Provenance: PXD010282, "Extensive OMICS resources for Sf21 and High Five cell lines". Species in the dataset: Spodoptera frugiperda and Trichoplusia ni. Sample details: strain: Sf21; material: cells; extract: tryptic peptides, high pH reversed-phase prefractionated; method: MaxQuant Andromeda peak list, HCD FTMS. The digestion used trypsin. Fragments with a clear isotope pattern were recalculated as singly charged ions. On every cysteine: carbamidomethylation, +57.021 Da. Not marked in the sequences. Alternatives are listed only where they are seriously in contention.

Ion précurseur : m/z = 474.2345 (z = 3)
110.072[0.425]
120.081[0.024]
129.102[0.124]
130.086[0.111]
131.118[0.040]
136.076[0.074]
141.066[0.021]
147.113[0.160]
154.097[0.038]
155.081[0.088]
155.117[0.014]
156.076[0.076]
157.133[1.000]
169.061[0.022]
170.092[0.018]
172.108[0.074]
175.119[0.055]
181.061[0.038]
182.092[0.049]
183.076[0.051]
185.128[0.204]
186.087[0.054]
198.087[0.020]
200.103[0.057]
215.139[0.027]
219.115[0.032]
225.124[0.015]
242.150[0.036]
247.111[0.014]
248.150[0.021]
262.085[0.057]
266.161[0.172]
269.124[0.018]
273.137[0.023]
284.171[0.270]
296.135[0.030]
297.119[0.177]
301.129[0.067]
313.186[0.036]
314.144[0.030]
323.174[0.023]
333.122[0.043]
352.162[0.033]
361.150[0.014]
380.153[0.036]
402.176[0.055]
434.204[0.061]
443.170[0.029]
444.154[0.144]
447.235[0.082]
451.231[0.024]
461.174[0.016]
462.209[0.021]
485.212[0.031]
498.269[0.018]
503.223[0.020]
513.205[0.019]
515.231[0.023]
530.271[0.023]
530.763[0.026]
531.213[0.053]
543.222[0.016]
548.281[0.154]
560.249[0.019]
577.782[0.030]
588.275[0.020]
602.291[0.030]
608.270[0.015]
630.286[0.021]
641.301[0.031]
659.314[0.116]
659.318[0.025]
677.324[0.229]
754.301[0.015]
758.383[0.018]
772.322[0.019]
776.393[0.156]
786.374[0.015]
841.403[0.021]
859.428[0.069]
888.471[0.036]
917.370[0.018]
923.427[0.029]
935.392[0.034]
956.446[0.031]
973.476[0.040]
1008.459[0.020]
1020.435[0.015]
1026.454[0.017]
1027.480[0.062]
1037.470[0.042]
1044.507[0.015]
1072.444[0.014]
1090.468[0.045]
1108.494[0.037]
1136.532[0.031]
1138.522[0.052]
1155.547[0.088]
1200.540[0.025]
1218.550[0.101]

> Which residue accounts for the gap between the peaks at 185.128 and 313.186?
Between the peaks lies a gap of 128.058, matching glutamine (Q), for which the residue mass is 128.059.

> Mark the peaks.
y1 147.113
y2 284.171
y3 447.235
y4 548.281
y5 677.324
y6 776.393
y7 923.427
y8 1037.470
b2 185.128
b3 313.186
b5 498.269
y1-18 129.102
y1-17 130.086
y2-18 266.161
y4-18 530.271
y5-18 659.314
y6-18 758.383
y7-64 859.428
y8-64 973.476
y8-17 1020.435
y9-64 1044.507
y10-18 1218.550
b9-18 956.446
a2 157.133
int(QA-28) 172.108
int(AN) 186.087
int(QA) 200.103
int(M(ox)V-28) 219.115
int(LQ) 242.150
int(M(ox)V) 247.111
int(NM(ox)) 262.085
int(YH) 301.129
int(QAN) 314.144
int(ANM(ox)) 333.122
int(TYH) 402.176
imm. H 110.072
imm. Y 136.076

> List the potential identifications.
ALQANM(ox)VETYHK
Est. probability: 99%

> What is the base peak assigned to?
m/z 157.133, ion a2, the first 2 residues (AL), charge 1+, minus CO.

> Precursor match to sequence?
Since the calculated m/z is 474.2345, the error works out to 0.0 ppm.